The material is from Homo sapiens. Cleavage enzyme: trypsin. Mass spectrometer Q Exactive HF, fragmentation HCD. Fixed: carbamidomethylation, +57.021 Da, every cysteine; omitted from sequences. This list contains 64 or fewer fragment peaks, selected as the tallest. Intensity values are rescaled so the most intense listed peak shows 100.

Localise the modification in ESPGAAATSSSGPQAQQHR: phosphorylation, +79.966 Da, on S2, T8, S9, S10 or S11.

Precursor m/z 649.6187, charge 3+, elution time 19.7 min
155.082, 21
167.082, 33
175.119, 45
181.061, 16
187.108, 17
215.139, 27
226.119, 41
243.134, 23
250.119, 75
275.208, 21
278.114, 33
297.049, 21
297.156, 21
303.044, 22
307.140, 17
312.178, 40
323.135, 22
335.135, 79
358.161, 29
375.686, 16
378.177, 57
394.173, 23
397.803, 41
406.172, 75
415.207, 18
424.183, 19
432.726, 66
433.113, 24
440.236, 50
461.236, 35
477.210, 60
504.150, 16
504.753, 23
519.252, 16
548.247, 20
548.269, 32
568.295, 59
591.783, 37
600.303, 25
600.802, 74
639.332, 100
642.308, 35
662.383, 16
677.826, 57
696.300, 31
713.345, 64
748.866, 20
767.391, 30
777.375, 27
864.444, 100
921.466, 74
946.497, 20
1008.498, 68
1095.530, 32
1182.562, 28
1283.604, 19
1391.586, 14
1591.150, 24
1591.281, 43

The position is S2, as in ES[Phospho]PGAAATSSSGPQAQQHR. What is seen for y12 2+ at 642.308, y13 2+ at 677.826 and y14 2+ at 713.345 fits S2 and does not fit T8. The ions y11 2+ at 591.783, y13 2+ at 677.826 and y14 2+ at 713.345 fit S2 and not S9. A fit to y11 2+ at 591.783, y13 2+ at 677.826 and y14 2+ at 713.345 is obtained with S2 and not with S10.

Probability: 0.99
Peak labels:
  155.082 internal PG
  175.119 y1
  226.119 internal PQ
  297.049 b2
  297.156 internal PQA
  312.178 y2
  375.686 y6-NH3 2+
  424.183 b5-H3PO4
  432.726 y7 2+
  433.113 b4-H2O
  440.236 y3
  461.236 y8 2+
  504.150 b5-H2O
  504.753 y9 2+
  548.269 y10 2+
  568.295 y4
  591.783 y11 2+
  639.332 y5
  642.308 y12 2+
  677.826 y13 2+
  713.345 y14 2+
  748.866 y15 2+
  767.391 y6
  777.375 y16 2+
  864.444 y7
  921.466 y8
  1008.498 y9
  1095.530 y10
  1182.562 y11
  1283.604 y12